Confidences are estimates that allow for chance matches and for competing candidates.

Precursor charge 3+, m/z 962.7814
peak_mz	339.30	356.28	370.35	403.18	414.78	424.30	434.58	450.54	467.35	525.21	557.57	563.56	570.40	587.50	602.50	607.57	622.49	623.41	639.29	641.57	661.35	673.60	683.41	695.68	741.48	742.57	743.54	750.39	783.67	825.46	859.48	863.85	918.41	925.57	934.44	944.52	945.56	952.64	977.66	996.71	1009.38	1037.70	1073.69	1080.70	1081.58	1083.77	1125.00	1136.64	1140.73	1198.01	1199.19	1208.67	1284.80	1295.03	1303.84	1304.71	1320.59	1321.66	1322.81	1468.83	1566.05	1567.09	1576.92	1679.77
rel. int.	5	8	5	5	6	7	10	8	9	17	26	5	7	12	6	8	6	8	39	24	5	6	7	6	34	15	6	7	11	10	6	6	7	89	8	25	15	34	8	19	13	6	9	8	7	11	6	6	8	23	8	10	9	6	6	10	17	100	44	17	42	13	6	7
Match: SNHADNPTN[Deamidated]QQLPPSSGGSAPSPSPSPTR
Estimated probability: 70%
Not ruled out: SNHADNPTNQ[Deamidated]QLPPSSGGSAPSPSPSPTR, 10%; SNHADN[Deamidated]PTNQQLPPSSGGSAPSPSPSPTR, 10%
These differ only in where the modification sits.
From protein: Alpha-N-acetylgalactosaminide alpha-2,6-sialyltransferase 2 (St6galnac2, C0J8I2); Location: 21-49; Neutral mass: 2885.322 Da
Fragment annotation (top candidate): 1321.66 [b12]; 925.57 [y9]; 1322.81 [b12 M+1]; 1566.05 [y17]; 639.29 [b6]; 952.64 [b9]; 741.48 [y7]; 557.57 [y5]; 1198.01 [y13]; 996.71 [y10]; 1468.83 [y16]; 525.21 [b5]; 742.57 [y7 M+1]; 1567.09 [y17 M+1]; 1083.77 [y11]; 783.67 [y17++]; 1304.71 [b12-NH3]; 1208.67 [b11]; 1073.69 [b22++]; 1284.80 [y14]; 1140.73 [y12]; 934.44 [b9-H2O]; 1080.70 [b10]; 356.28 [y3-NH3]; 1199.19 [y13 M+1]; 1125.00 [y23++]; 1303.84 [b12-H2O]; 622.49 [b6-NH3]; 414.78 [y8++]; 339.30 [b3]

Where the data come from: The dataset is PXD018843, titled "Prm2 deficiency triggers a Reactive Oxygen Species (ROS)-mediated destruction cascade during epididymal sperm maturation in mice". Organism of origin: Mus musculus. Digest: trypsin. The spectra come from LTQ Orbitrap Elite, and fragmentation was by CID. Fragments were measured at unit resolution, so match them within 0.5 m/z.